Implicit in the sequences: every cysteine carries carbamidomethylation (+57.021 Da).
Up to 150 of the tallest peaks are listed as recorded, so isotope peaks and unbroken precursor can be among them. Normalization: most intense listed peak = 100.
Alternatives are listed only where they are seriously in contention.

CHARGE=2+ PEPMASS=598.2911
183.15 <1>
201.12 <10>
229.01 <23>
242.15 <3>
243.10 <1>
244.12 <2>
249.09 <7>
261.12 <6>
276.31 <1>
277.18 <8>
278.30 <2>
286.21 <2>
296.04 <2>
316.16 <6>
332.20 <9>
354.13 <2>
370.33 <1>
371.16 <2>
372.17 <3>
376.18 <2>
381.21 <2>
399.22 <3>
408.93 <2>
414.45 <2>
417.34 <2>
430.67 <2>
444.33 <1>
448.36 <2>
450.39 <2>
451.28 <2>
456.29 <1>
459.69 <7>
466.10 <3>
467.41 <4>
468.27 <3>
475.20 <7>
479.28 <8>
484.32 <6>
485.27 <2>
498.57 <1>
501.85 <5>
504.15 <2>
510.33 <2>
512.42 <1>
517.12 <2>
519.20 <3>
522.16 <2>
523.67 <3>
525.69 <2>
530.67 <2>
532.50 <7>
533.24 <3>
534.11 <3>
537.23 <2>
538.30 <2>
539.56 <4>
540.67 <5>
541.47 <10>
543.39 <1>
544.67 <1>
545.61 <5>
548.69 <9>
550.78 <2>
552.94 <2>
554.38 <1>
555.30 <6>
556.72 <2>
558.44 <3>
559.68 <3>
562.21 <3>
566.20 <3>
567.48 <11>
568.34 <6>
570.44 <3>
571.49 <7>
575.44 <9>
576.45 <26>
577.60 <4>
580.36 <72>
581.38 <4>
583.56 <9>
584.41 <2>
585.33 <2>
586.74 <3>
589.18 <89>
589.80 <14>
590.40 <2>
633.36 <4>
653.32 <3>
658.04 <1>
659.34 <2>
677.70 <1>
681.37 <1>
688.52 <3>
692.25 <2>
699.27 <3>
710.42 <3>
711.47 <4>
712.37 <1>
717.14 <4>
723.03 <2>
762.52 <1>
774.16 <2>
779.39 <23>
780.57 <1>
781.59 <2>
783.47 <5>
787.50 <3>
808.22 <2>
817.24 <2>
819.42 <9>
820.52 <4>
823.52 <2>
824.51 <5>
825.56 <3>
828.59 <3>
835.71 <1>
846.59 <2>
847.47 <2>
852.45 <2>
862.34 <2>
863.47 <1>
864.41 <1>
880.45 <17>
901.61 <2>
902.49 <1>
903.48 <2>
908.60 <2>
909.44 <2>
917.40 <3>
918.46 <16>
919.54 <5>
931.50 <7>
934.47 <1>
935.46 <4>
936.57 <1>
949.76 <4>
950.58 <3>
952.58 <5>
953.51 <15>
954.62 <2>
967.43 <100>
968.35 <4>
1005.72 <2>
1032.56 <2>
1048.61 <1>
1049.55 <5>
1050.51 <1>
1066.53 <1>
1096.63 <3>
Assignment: VESTWNFANK
Posterior probability: 0.99
Could also be: none close
Modified residues: none
Elemental formula: C54H78N14O17
Precursor mass error: +0.6 ppm
Explained intensity: 41%
Backbone bonds with an ion: 8 of 9
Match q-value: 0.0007
Species: Bacillus subtilis
Order taken from the database: W5-N6
Matched peaks: 201.12 a2 | 229.01 b2 | 261.12 y2 | 316.16 b3 | 332.20 y3 | 399.22 b4-H2O | 479.28 y4 | 548.69 y9 2+ | 585.33 b5-H2O | 589.18 prec-H2O 2+ | 699.27 b6-H2O | 779.39 y6 | 780.57 y6 isotope | 880.45 y7 | 917.40 b8-H2O | 918.46 b8-NH3 | 919.54 b8-NH3 isotope | 935.46 b8 | 936.57 b8 isotope | 967.43 y8 | 968.35 y8 isotope | 1049.55 b9 | 1050.51 b9 isotope

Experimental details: The sample analysed here came from Bacillus subtilis subsp. subtilis str. 168. The protease here was trypsin. The technique used to fragment the peptides was CID. Fragment tolerance: 0.5 m/z.